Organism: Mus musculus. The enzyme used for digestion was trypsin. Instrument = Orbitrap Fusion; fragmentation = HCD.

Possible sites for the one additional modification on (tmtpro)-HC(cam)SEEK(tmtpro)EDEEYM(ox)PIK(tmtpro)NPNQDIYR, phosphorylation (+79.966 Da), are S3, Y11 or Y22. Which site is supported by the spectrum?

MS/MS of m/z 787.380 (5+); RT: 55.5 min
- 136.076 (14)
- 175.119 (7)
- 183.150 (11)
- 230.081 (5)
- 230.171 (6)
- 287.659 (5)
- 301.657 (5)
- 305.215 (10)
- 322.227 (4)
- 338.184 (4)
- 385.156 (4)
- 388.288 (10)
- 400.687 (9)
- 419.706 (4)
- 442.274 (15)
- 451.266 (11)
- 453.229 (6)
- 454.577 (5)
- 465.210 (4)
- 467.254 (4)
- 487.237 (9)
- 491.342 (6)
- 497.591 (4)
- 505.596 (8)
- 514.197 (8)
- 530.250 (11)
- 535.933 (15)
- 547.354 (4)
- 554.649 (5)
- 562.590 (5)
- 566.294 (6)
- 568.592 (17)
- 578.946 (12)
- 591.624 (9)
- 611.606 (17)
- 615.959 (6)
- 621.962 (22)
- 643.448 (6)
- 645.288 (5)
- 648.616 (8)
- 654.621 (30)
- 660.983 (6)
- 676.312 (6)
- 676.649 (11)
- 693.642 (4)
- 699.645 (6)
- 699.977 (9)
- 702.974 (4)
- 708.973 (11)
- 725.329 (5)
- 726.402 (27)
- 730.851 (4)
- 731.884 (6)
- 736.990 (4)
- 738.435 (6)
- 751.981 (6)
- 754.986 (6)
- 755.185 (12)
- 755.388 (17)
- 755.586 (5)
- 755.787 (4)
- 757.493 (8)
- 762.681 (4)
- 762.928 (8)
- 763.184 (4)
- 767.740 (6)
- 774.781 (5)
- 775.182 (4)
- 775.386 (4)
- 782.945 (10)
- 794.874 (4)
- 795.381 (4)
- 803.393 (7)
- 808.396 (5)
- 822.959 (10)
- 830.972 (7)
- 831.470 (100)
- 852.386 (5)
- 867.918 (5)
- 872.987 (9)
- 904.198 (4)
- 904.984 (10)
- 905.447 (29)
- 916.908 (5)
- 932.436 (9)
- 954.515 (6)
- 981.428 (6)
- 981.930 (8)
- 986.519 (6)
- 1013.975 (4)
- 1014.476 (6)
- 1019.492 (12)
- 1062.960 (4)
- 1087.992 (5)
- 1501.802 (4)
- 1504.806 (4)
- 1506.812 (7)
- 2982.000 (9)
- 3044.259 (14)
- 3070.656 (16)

The site is S3, and the peptide is written (tmtpro)-HC(cam)S(ph)EEK(tmtpro)EDEEYM(ox)PIK(tmtpro)NPNQDIYR. The ion evidence from b(8)³⁺ at 568.592, b(9)³⁺ at 611.606 and b(10)³⁺ at 654.621 matches a modified S3 and not a modification on Y11. Modification at S3 explains b(10)³⁺ at 654.621, y(11)²⁺ at 831.470 and y(7) at 905.447; modification at Y22 does not.

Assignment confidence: 0.99
Matched peaks: 175.119 [y(1) +R], 338.184 [y(2) +Y], 451.266 [y(3) +I], 566.294 [y(4) +D], 808.396 [y(6) +NQ], 905.447 [y(7) +P], 453.229 [y(7)²⁺], 1019.492 [y(8) +N], 726.402 [y(9)²⁺ +K(tmtpro)], 782.945 [y(10)²⁺ +I], 831.470 [y(11)²⁺ +P], 554.649 [y(11)³⁺], 904.984 [y(12)²⁺ +M(ox)], 986.519 [y(13)²⁺ +Y], 442.274 [b(1) +(tmtpro)-H], 301.657 [b(2)²⁺ +C(cam)], 385.156 [b(3)²⁺ +S(ph)], 514.197 [b(5)²⁺ +EE], 487.237 [b(6)³⁺ +K(tmtpro)], 794.874 [b(7)²⁺ +E], 530.250 [b(7)³⁺], 852.386 [b(8)²⁺ +D], 568.592 [b(8)³⁺], 916.908 [b(9)²⁺ +E], 611.606 [b(9)³⁺], 981.428 [b(10)²⁺ +E], 654.621 [b(10)³⁺], 1062.960 [b(11)²⁺ +Y], 708.973 [b(11)³⁺], 822.959 [y(11)-NH3²⁺], 872.987 [y(12)-CH4SO²⁺], 954.515 [y(13)-CH4SO²⁺], 400.687 [b(4)-H3PO4²⁺], 465.210 [b(5)-H3PO4²⁺], 803.393 [b(8)-H3PO4²⁺], 867.918 [b(9)-H3PO4²⁺], 932.436 [b(10)-H3PO4²⁺], 1013.975 [b(11)-H3PO4²⁺], 547.354 [internal-K(tmtpro)N], 643.448 [internal-PIK(tmtpro)], 757.493 [internal-PIK(tmtpro)N], 136.076 [immonium Y], 305.215 [whole tag], 795.381 [b(7)²⁺ iso1], 981.930 [b(10)²⁺ iso1], 1014.476 [b(11)-H3PO4²⁺ iso1]